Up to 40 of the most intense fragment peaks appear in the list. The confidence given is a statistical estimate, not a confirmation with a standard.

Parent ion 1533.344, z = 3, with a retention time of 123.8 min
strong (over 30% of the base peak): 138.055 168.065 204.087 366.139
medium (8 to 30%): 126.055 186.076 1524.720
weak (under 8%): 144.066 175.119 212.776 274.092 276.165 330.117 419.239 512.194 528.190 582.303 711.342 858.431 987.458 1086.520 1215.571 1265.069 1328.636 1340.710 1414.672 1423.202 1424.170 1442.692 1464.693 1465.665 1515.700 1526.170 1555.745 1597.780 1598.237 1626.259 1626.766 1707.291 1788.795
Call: LSVEC(+57.02)ANKTESALNIEVEFEYPFR plus an N-glycan near 1753 Da; its composition is open
Estimated confidence: highly likely
Neutral mass: 4597.010 Da
Identified fragments:
204.087 → HexNAc oxonium
138.055 → HexNAc fragment oxonium
168.065 → HexNAc-2H2O oxonium
366.139 → HexHexNAc oxonium
186.076 → HexNAc-H2O oxonium
1524.720 → Y1^2+
1626.766 → Y2^2+ isotope
144.066 → HexNAc fragment oxonium
1423.202 → Y0^2+
1215.571 → y9
512.194 → HexHexNAcFuc oxonium
419.239 → y3
987.458 → y7
1626.259 → Y2^2+
582.303 → y4
1086.520 → y8
175.119 → y1
528.190 → Hex2HexNAc oxonium
1442.692 → y11
1597.780 → Y1+Fuc^2+
1707.291 → Y3^2+
711.342 → y5
1265.069 → y21-NH3^2+
1328.636 → y10

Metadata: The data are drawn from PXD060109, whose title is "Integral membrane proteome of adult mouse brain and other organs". The origin of the sample is Mus musculus. Experimental condition: genotype: wild type; material: forebrain; extract: integral membrane fraction (carbonate-extracted); time: adult. Digestion of the proteins employed trypsin.